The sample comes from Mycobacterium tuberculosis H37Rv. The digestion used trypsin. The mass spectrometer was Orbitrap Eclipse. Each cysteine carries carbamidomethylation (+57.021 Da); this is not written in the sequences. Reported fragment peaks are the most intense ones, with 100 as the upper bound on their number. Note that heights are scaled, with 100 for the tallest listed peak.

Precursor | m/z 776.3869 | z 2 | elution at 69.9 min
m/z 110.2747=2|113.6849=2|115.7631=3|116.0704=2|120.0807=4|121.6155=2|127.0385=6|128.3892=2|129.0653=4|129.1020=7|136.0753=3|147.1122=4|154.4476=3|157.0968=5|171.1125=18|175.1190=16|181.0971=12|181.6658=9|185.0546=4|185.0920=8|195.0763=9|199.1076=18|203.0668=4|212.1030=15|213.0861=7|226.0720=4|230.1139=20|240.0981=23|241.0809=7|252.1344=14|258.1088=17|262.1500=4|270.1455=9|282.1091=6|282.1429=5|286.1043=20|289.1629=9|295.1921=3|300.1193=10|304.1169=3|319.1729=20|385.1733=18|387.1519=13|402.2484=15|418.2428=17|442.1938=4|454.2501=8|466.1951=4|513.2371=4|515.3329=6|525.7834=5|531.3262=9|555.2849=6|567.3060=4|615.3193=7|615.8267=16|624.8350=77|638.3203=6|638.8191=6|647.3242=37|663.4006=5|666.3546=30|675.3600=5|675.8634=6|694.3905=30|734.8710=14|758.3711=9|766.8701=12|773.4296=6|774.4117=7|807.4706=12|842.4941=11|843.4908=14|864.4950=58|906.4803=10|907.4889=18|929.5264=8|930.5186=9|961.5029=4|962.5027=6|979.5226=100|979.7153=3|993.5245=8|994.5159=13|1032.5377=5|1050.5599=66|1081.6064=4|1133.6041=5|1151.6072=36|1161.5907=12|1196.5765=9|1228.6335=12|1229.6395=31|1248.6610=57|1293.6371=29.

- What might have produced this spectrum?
  DSTPTAN[+0.9840]GIYIVGSR (secure)

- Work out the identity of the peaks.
  y1	175.1190
y2	262.1500
y3	319.1729
y4	418.2428
y5	531.3262
y6	694.3905
y7	807.4706
y8	864.4950
y9	979.5226
y10	1050.5599
y10(2+)	525.7834
y11	1151.6072
y12	1248.6610
y12(2+)	624.8350
y13(2+)	675.3600
b2	203.0668
b3	304.1169
y9-18	961.5029
y9-17	962.5027
y11-18	1133.6041
y11-18(2+)	567.3060
y12-18(2+)	615.8267
y13-18(2+)	666.3546
b2-18	185.0546
b3-18	286.1043
internal VG-28	129.1020
internal VG	157.0968
internal GI	171.1125
internal TP-18	181.0971
internal TP	199.1076
internal PTA-18	252.1344
internal PTA	270.1455
internal PTAN[+0.9840]	385.1733
internal PTAN[+0.9840]G	442.1938
imm. Y	136.0753
y13(2+) M+1	675.8634

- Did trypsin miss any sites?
  Zero.

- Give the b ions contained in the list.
  b2 and b3.

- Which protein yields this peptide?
  L,D-transpeptidase 2 (ldtB, I6Y9J2), residues 283 to 297.

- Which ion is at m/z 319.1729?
  The ion y3 gives the peak at m/z 319.1729; it corresponds to the last 3 residues (GSR), charge 1+.